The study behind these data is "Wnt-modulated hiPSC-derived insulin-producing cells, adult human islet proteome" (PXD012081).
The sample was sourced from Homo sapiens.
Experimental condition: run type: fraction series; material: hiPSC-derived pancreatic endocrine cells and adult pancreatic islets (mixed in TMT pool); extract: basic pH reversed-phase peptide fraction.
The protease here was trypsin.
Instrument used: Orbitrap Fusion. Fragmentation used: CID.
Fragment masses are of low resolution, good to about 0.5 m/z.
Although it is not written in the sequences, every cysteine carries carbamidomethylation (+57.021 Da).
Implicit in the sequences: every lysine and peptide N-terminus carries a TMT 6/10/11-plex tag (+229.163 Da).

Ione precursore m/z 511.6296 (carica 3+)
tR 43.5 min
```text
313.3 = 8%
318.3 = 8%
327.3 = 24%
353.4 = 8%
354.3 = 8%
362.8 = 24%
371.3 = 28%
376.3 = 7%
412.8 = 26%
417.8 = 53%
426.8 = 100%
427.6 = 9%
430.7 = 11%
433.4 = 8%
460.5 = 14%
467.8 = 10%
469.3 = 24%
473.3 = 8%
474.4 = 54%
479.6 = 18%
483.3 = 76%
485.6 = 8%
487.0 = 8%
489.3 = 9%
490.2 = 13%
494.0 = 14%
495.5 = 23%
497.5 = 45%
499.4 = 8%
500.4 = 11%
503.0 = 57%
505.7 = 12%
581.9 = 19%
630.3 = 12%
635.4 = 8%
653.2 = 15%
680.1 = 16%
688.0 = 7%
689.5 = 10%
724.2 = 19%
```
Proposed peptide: SRLPGSATYPVR (very strong)
Modified residues: only the fixed ones | Formula: C65[13C]4H114N19[15N]O19 | Calculated monoisotopic mass: 1531.8674 Da | Share of listed intensity explained: 21% | Protein's organism: Homo sapiens | Observed mass: 1531.867 Da | Residues whose order the peaks leave open: S1-R2, P4-A7
Annotated peaks:
474.4 → y9(2+)
371.3 → y3
581.9 → b9(2+)
680.1 → b11(2+)
630.3 → b10(2+)
505.7 → precursor-H2O(3+)
500.4 → b8(2+)
318.3 → y5(2+)
473.3 → b2
635.4 → y5